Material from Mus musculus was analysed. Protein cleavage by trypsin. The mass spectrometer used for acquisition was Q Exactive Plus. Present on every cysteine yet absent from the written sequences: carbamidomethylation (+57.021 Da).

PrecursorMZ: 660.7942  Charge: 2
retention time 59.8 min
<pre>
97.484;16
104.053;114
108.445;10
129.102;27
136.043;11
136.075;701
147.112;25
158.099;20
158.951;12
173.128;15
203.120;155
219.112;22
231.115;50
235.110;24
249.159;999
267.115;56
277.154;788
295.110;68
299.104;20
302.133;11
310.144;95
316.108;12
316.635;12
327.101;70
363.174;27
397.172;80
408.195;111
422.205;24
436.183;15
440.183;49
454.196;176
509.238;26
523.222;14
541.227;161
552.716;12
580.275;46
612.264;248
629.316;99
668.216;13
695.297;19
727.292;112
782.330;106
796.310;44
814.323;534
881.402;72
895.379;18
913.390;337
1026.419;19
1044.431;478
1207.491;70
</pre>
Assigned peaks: 147.112: y1 +K, 310.144: y2 +M(+31.99), 397.172: y3 +S, 454.196: y4 +G, 541.227: y5 +S, 612.264: y6 +A, 727.292: y7 +D, 814.323: y8 +S, 913.390: y9 +V, 1044.431: y10 +M, 1207.491: y11 +Y, 277.154: b2 +LY, 408.195: b3 +M, 129.102: y1-H2O, 436.183: y4-H2O, 523.222: y5-H2O, 796.310: y8-H2O, 895.379: y9-H2O, 1026.419: y10-H2O, 249.159: a2, 203.120: int MV-CO, 231.115: int MV, 267.115: int YM-CO, 295.110: int YM, 302.133: int VSD, 104.053: Imm-M, 136.075: Imm-Y
Candidate: LYMVSDASGSM(+31.99)K - fairly confident
Mods: dioxidation on M11
Formula: C54H89N13O21S2
Stretches of unproven order: none